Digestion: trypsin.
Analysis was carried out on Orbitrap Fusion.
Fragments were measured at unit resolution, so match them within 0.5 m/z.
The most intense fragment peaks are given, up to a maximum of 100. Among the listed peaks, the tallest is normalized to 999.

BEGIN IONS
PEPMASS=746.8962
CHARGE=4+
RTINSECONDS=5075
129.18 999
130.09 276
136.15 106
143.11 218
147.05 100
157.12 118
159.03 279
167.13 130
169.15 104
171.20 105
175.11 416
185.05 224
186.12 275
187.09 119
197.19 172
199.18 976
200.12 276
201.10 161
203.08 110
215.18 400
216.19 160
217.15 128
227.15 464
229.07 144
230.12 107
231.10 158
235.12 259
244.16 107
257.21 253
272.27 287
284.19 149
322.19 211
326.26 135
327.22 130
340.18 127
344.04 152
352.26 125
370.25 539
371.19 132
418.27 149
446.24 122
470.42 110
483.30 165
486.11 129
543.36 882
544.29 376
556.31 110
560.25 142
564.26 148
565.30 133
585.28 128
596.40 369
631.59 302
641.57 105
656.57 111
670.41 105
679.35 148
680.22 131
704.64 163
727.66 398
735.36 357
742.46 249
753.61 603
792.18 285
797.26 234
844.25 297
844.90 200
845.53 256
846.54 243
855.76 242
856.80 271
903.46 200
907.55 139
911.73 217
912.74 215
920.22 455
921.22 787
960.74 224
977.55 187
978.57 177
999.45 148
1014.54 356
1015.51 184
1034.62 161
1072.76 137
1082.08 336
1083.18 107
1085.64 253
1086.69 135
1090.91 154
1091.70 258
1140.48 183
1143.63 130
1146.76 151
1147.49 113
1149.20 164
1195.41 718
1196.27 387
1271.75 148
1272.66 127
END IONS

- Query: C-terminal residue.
  Arginine, symbol R.

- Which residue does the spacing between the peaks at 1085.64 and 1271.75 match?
  The gap equals 186.11 and corresponds to tryptophan (W), which has a residue mass of 186.08.

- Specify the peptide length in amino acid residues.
  Length: 27 residues.

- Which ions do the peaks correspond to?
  {"175.11": "y1", "446.24": "y4", "543.36": "y5", "742.46": "y7", "1085.64": "y10", "1271.75": "y11", "753.61": "y13 2+", "960.74": "y17 2+", "1082.08": "y19 2+", "1146.76": "y20 2+", "1195.41": "y21 2+", "920.22": "y25 3+", "227.15": "b2", "483.30": "b5", "596.40": "b6", "157.12": "y1-H2O", "199.18": "a2", "159.03": "Imm-W", "544.29": "y5 iso1", "1086.69": "y10 iso1", "1272.66": "y11 iso1"}

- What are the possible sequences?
  LLAGKLPEGWDADLPHWDLDAKPVATR, probability 0.99